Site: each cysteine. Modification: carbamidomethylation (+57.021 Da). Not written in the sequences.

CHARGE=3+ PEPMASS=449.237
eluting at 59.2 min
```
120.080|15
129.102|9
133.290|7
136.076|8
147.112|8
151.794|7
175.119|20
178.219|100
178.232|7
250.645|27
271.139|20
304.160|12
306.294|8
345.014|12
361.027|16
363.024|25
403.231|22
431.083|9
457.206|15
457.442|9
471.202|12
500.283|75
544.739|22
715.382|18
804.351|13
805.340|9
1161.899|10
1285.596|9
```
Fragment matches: 175.12 = y1 +R, 304.16 = y2 +E, 403.23 = y3 +V, 500.28 = y4 +P, 250.65 = y4++, 715.38 = b5
ID: IK(gg)MIDMPVER - 0.99
Elemental formula: C57H100N16O17S2; Calculated mass: 1344.6894 Da; Matched intensity: 33%; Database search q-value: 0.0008; Source protein: RNA-binding protein with serine-rich domain 1 (RNPS1, Q15287); Location: 187-196; Protein's organism: Homo sapiens; Precursor neutral mass: 1344.689 Da

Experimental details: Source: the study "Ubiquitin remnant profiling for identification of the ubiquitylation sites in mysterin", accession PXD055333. Species sampled: Homo sapiens. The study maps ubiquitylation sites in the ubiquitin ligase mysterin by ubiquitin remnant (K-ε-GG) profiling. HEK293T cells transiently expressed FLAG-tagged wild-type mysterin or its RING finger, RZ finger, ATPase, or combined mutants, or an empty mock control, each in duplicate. Sample details: strain: HEK293T; material: cells; genotype: mysterin wild type overexpression; extract: K-ε-GG ubiquitin remnant peptide enrichment. Digestion was done with trypsin. Spectra were acquired by HCD fragmentation; the instrument was Orbitrap Fusion Lumos.